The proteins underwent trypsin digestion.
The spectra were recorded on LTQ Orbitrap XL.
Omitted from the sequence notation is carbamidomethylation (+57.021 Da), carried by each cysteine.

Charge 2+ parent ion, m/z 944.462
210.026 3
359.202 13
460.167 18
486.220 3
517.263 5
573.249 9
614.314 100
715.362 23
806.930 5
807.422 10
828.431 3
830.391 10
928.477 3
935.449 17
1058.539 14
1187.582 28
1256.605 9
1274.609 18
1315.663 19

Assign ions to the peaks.
460.167,b4
486.220,int. EQDL
517.263,y5
573.249,b5
614.314,y6
715.362,y7
830.391,b7
935.449,parent-H2O++
1058.539,y10
1187.582,y11
1256.605,b11-H2O
1274.609,b11
1315.663,y12

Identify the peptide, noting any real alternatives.
1) SEQDLKETEITPPSGEK, almost certain, 99%